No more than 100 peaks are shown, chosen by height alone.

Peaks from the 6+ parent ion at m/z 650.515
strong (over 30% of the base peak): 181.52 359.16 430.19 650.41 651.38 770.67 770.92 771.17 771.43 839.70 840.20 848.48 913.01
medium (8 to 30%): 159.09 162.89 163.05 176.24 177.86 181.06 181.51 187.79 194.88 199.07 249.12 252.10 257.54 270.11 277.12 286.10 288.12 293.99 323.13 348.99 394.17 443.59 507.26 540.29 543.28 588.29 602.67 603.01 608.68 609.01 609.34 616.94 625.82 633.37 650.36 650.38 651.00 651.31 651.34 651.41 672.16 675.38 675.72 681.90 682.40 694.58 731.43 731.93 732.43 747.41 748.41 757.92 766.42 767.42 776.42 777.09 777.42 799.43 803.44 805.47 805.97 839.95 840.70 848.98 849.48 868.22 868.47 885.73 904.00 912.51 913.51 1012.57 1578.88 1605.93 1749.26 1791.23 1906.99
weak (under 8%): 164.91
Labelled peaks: imm W = 159.09 | b2-18 = 199.07 | b3-18 = 270.11 | b3 = 288.12 | b4 = 359.16 | b5 = 430.19 | b6 = 543.28 | y16^3 = 608.68 | y16^3 M+1 = 609.01 | y16^3 M+2 = 609.34 | y18^3 = 675.38 | y18^3 M+1 = 675.72 | y12^2 = 681.90 | y12^2 M+1 = 682.40 | y13^2 = 731.43 | y13^2 M+1 = 731.93 | y13^2 M+2 = 732.43 | y20^3 = 747.41 | y21^3 = 776.42 | y15^2 = 848.48 | y15^2 M+1 = 848.98 | y15^2 M+2 = 849.48 | y16-17^2 = 904.00 | y16^2 = 912.51 | y16^2 M+1 = 913.01 | y16^2 M+2 = 913.51 | y18^2 = 1012.57
ID: (+42.01)-SSAAALFEPLRSWLSSESLQSFVSQHTHSIIALKK (probable)
PTMs: acetylation on the N-terminus
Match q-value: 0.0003

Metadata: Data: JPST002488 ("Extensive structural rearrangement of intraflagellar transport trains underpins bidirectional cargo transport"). The sample was sourced from Chlamydomonas reinhardtii. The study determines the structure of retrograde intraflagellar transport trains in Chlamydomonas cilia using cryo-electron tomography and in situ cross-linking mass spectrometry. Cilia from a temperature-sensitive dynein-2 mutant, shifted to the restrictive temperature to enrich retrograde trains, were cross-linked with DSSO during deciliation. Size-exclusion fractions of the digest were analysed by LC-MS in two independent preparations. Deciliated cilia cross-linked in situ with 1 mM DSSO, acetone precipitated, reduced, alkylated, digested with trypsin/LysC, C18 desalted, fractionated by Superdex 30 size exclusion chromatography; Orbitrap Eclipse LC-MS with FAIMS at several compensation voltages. Sample details: strain: CC-4422 (dhc1b-3, mt+); genotype: dhc1b-3 temperature-sensitive dynein-2 heavy chain mutant; material: cilia; treatment: 34 °C for 10 hours, in situ DSSO cross-linking; medium: Tris-acetate-phosphate (TAP); extract: DSSO cross-linked peptides, size exclusion chromatography fraction; fraction: SEC B2. The digestion used trypsin. MS/MS acquired on Orbitrap Eclipse.